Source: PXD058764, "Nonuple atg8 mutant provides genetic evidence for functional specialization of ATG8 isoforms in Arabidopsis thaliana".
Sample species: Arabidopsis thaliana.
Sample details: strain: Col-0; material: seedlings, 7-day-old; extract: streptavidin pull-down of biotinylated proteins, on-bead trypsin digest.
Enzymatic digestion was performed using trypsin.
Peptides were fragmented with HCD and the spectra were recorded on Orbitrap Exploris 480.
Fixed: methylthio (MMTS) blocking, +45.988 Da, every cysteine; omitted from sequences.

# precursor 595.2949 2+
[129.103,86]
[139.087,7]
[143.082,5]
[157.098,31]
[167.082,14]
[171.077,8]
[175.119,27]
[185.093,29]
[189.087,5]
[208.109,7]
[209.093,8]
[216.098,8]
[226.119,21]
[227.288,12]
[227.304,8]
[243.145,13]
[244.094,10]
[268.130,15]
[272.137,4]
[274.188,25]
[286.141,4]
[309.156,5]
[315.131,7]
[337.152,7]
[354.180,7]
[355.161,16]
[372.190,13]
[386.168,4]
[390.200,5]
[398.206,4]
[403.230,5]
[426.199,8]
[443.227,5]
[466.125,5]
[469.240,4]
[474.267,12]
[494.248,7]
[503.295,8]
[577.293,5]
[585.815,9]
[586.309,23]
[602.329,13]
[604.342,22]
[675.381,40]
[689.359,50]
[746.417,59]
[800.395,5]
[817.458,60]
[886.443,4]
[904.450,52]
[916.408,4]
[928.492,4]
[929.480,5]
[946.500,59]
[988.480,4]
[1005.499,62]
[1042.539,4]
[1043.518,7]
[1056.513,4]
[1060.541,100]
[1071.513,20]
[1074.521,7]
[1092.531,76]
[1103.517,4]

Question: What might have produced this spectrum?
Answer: PSTSQSQAEVR
P(correct): 0.99

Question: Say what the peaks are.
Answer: 1092.53 = y10; 1005.50 = y9; 904.45 = y8; 689.36 = y6; 157.10 = a2; 185.09 = b2; 175.12 = y1; 274.19 = y2; 355.16 = b4-H2O; 268.13 = b3-H2O; 167.08 = b2-H2O; 602.33 = y5; 474.27 = y4; 494.25 = y9-H2O²⁺; 1074.52 = y10-H2O; 403.23 = y3; 800.40 = y7-NH3; 286.14 = b3; 916.41 = b9; 988.48 = y9-NH3; 886.44 = y8-H2O

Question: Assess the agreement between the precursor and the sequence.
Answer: Calculation gives m/z 595.2940, hence an error of +1.5 ppm.

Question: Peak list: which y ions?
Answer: y1, y2, y3, y4, y5, y6, y8, y9 and y10.

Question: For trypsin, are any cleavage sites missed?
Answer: None present.

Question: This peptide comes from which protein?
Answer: SAM domain-containing protein (AXX17_At3g11830, A0A178VAH4), residues 356 to 366; it is shared, with other genes numbering 3.